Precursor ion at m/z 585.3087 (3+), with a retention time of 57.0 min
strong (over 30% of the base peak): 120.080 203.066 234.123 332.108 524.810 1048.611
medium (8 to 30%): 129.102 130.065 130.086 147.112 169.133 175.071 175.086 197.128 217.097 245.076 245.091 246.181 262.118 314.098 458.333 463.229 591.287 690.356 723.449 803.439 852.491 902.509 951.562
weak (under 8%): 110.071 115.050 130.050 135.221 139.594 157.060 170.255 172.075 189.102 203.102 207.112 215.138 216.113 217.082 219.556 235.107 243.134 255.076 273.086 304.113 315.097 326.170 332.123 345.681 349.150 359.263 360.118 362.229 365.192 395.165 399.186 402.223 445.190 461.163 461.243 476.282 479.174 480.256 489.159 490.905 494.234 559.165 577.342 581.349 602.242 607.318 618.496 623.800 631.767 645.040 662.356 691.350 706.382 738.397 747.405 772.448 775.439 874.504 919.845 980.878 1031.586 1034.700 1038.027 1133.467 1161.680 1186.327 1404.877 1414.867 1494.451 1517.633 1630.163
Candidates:
1. NFSDEIPVEHQVLVK (0.99)
PTMs: none; Calculated mass: 1752.9046 Da; Error: -0.2 ppm; Intensity explained: 75%; Cleavages seen: 11 of 14; Protein: Secretory carrier-associated membrane protein 4 (SCAMP4, Q969E2); Organism: Homo sapiens; Measured neutral mass: 1752.904 Da
Labelled peaks:
immonium H: 110.071
immonium F: 120.080
y1-H2O: 129.102
y1-NH3: 130.086
y1: 147.112
internal PV-CO: 169.133
internal SD-CO: 175.071
internal PV: 197.128
internal SD: 203.066
internal FS-CO: 207.112
internal EI-CO: 215.138
internal DE-CO: 217.082
internal FS-H2O: 217.097
a2: 234.123
internal FS: 235.107
internal EI: 243.134
internal DE: 245.076
b2-NH3: 245.091
y2: 246.181
b2: 262.118
internal SDE-H2O: 314.098
internal PVE: 326.170
internal SDE: 332.108
b3-NH3: 332.123
b3: 349.150
y3: 359.263
y6²⁺: 362.229
internal HQV: 365.192
internal EHQ: 395.165
internal SDEI: 445.190
y4: 458.333
internal PVEH: 463.229
y8²⁺: 476.282
internal FSDE: 479.174
internal VEHQ: 494.234
y9²⁺: 524.810
y10²⁺: 581.349
internal PVEHQ: 591.287
internal PVEHQV: 690.356
y6: 723.449
y7: 852.491
y8: 951.562
y9-NH3: 1031.586
y9: 1048.611

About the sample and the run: Sample from Homo sapiens. Experimental condition: clinical group: histologically normal; time: adult; material: B cells; extract: basic reversed-phase peptide fractionation; method: basic reversed-phase fractionation, LTQ Orbitrap Elite; fraction: 04. Tandem mass spectra were obtained by HCD.